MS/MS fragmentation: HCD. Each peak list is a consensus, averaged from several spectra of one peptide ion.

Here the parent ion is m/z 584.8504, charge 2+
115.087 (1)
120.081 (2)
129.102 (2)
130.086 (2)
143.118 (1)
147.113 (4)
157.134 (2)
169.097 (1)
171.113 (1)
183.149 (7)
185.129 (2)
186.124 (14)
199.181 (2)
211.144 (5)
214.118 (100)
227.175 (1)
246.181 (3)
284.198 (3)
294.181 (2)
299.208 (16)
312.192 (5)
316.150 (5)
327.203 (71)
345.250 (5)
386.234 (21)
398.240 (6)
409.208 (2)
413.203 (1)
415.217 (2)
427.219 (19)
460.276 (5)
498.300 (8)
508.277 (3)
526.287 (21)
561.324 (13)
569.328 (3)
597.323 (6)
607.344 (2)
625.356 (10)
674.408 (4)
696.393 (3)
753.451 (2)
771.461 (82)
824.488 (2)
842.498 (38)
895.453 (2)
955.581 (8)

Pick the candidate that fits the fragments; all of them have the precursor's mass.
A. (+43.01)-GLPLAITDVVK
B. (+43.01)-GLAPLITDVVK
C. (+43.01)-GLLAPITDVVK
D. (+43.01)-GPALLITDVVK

Option: C; peptide: (+43.01)-GLLAPITDVVK.

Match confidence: very high
Assigned peaks: 147.113 (y_1); 246.181 (y_2); 345.250 (y_3); 460.276 (y_4); 561.324 (y_5); 674.408 (y_6); 771.461 (y_7); 386.234 (y_7 2+); 842.498 (y_8); 955.581 (y_9); 214.118 (b_2); 327.203 (b_3); 398.240 (b_4); 129.102 (y_1-H2O); 130.086 (y_1-NH3); 753.451 (y_7-H2O); 824.488 (y_8-H2O); 186.124 (a_2); 299.208 (a_3); 157.134 (LA-CO internal); 169.097 (AP internal); 183.149 (PI-CO internal); 185.129 (LA internal); 199.181 (LL-CO internal); 211.144 (PI internal); 227.175 (LL internal); 294.181 (PIT-H2O internal); 312.192 (PIT internal); 316.150 (TDV internal); 415.217 (TDVV internal); 427.219 (PITD internal); 526.287 (PITDV internal); 625.356 (PITDVV internal)